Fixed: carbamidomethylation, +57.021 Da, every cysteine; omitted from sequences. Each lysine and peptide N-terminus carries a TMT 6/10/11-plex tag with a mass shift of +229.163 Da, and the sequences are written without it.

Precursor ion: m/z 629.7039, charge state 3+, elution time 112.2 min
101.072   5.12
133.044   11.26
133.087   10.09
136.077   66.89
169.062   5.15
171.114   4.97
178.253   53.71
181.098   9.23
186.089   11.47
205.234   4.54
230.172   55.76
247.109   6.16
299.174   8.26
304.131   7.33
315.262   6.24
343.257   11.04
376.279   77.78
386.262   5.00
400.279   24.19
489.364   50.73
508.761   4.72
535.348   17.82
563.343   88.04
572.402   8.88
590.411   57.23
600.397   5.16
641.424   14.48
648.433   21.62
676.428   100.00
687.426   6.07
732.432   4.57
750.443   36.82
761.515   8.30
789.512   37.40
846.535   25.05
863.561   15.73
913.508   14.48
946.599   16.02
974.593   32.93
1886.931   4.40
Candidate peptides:
1. LGYILGQYCTLK (near certain)
PTMs: only the fixed ones
Chemical formula: C82[13C]8H145N17[15N]2O22S
Calculated mass: 1886.0741 Da
Precursor mass error: +8.3 ppm
Bonds covered: 11 of 11
Taxon: Desulfitobacterium hafniense
Observed mass: 1886.090 Da
Residues whose order the peaks leave open: none
Explained peaks:
- y1, 376.279
- y2, 489.364
- y3, 590.411
- y4, 750.443
- y5, 913.508
- b1, 343.257
- b2, 400.279
- b3, 563.343
- b4, 676.428
- b5, 789.512
- b6, 846.535
- b7, 974.593
- y3-H2O, 572.402
- y4-H2O, 732.432
- a1, 315.262
- a3, 535.348
- a4, 648.433
- a5, 761.515
- a7, 946.599
- int LG, 171.114
- int GQ, 186.089
- int LGQ, 299.174
- imm Q, 101.072
- imm C(cam), 133.044
- imm Y, 136.077
- intact tag, 230.172

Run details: The sample derives from Desulfitobacterium hafniense DCB-2. Conditions of this sample: strain: DCB-2; material: cells; extract: OFF-Gel peptide fraction; fraction: 12. The peptides come from proteins digested with trypsin. Data were collected with HCD fragmentation on Orbitrap Fusion Lumos.